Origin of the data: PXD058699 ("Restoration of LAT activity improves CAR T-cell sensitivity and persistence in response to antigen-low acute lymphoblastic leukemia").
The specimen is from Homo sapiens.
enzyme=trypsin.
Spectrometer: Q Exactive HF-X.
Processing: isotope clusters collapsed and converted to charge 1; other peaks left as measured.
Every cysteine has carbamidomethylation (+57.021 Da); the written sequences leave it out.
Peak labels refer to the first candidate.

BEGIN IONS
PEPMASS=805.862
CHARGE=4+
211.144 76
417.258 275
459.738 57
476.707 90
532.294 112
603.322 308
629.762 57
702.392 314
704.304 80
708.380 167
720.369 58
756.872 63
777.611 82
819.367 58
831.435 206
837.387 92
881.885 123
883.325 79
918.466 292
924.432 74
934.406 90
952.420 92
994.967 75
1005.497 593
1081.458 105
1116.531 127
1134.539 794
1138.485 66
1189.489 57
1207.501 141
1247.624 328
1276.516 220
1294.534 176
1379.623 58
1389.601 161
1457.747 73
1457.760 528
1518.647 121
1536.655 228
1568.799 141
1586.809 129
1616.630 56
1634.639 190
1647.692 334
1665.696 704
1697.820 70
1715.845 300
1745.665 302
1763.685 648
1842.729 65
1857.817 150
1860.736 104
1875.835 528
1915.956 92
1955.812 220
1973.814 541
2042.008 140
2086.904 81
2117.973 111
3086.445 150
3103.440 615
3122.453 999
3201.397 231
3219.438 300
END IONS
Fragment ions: 417.258 = y3+, 603.322 = y5+, 702.392 = y6+, 831.435 = y7+, 918.466 = y8+, 459.738 = y8++, 1005.497 = y9+, 1134.539 = y10+, 1247.624 = y11+, 1457.760 = y13+, 1586.809 = y14+, 1715.845 = y15+, 1915.956 = y17+, 837.387 = b7+, 952.420 = b8+, 476.707 = b8++, 1081.458 = b9+, 1138.485 = b10+, 1634.639 = b14+, 1763.685 = b15+, 1860.736 = b16+, 1973.814 = b17+, 2086.904 = b18+, 1116.531 = y10-H2O+, 1568.799 = y14-H2O+, 1697.820 = y15-H2O+, 2042.008 = y19-H3PO4+, 819.367 = b7-H2O+, 934.406 = b8-H2O+, 1207.501 = b11-H3PO4+, 1294.534 = b12-H3PO4+, 704.304 = b13-H3PO4++, 1536.655 = b14-H3PO4+, 1616.630 = b14-H2O+, 1665.696 = b15-H3PO4+, 1745.665 = b15-H2O+, 1842.729 = b16-H2O+, 881.885 = b16-H3PO4++, 1875.835 = b17-H3PO4+, 1955.812 = b17-H2O+, 994.967 = b18-H3PO4++, 2117.973 = b19-H3PO4+, 211.144 = int. PL
Leading candidate: EDEIRGHDEGS(ph)SLEEPLIESSEVADNRK - 50%; or EDEIRGHDEGSS(ph)LEEPLIESSEVADNRK - 50%
Protein's organism: Homo sapiens
Measured neutral mass: 3219.419 Da